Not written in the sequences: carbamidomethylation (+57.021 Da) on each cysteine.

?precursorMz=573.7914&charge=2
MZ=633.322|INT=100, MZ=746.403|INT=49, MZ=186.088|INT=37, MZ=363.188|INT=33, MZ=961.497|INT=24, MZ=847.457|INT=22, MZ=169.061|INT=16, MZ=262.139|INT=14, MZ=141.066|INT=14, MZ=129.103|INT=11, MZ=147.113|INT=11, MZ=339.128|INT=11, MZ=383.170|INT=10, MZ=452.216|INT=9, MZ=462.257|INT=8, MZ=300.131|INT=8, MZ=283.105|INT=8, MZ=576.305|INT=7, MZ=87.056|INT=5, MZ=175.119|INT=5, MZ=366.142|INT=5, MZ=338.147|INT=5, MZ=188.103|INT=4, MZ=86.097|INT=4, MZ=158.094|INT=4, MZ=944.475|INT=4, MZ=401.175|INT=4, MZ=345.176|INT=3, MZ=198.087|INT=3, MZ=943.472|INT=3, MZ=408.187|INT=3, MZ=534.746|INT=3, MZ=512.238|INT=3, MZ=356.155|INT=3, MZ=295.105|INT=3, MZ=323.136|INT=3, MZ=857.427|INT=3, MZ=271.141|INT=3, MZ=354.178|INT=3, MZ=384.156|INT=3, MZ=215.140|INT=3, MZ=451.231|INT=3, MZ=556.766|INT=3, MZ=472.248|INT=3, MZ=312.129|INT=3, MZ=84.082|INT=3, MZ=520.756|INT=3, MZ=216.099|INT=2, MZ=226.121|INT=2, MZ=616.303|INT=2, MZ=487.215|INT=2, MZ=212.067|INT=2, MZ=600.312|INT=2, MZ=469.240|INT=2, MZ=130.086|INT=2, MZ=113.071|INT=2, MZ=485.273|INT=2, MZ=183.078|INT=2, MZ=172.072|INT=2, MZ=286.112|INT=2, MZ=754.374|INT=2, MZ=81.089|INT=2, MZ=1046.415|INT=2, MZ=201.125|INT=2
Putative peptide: ANNTLGNVTDK
Reliability: 99%
Other candidates: none in contention
Molecular formula: C46H79N15O19
Calculated mass: 1145.5677 Da
Precursor error: +0.5 ppm
Bonds covered: 9 of 10
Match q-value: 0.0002
Protein: Histone H1 (SMACR_05926, A0A8S8ZTV5)
Residues: 69-79
Protein's organism: Sordaria macrospora
Order taken from the database: A1-N2
Annotated peaks: [(147.113, "y1"), (262.139, "y2"), (363.188, "y3"), (462.257, "y4"), (576.305, "y5"), (633.322, "y6"), (746.403, "y7"), (847.457, "y8"), (961.497, "y9"), (186.088, "b2"), (300.131, "b3"), (401.175, "b4"), (129.103, "y1-H2O"), (130.086, "y1-NH3"), (345.176, "y3-H2O"), (944.475, "y9-NH3"), (472.248, "y9-H2O++"), (169.061, "b2-NH3"), (283.105, "b3-NH3"), (383.170, "b4-H2O"), (384.156, "b4-NH3"), (158.094, "a2"), (172.072, "int GN"), (188.103, "int NT-CO"), (198.087, "int NT-H2O"), (201.125, "int VT"), (215.140, "int TL"), (216.099, "int NT"), (271.141, "int GNV"), (84.082, "Imm-K-NH3"), (86.097, "Imm-L/I"), (87.056, "Imm-N")]

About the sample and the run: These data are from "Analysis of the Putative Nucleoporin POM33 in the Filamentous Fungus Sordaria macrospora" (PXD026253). The sample was taken from Sordaria macrospora. The sample: material: mycelium; medium: biomalt maize medium (BMM), liquid; time: 3 days growth; extract: anti-TagRFP-T pulldown, in-gel tryptic digest. Protease for the digest: trypsin. Measured on Q Exactive HF. Processing: isotope clusters collapsed and converted to charge 1; other peaks left as measured.